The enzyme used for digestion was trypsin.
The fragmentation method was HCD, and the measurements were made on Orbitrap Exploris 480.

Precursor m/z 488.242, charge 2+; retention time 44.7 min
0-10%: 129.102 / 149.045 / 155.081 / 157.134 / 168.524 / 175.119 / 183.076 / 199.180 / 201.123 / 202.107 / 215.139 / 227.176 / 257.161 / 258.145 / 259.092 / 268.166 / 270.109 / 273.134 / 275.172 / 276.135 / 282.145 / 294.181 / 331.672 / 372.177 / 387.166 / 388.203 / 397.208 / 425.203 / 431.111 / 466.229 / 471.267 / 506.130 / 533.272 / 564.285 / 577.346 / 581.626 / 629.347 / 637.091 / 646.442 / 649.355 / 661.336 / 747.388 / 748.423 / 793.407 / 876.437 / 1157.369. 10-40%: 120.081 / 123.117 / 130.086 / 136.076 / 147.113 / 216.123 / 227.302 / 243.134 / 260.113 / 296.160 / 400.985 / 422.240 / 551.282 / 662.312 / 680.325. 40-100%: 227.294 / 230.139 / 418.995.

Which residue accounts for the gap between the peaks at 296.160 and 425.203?
Between the peaks lies a gap of 129.043, matching glutamate (E), for which the residue mass is 129.043.

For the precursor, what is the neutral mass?
The neutral mass is 974.469 Da, from (m/z − 1.00728) × 2.

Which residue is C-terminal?
K, lysine.

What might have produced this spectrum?
(-17.03)-QALEEFQK, probability 99%

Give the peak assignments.
147.113 y1 | 275.172 y2 | 422.240 y3 | 551.282 y4 | 680.325 y5 | 793.407 y6 | 397.208 y6++ | 183.076 b2 | 296.160 b3 | 425.203 b4 | 129.102 y1-H2O | 130.086 y1-NH3 | 257.161 y2-H2O | 258.145 y2-NH3 | 533.272 y4-H2O | 662.312 y5-H2O | 388.203 y6-H2O++ | 155.081 a2 | 268.166 a3 | 372.177 int(LEE) | 120.081 immonium F

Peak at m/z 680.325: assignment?
The annotation at m/z 680.325 is y5, which stands for the last 5 residues (EEFQK), charge 1+.

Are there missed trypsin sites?
Zero.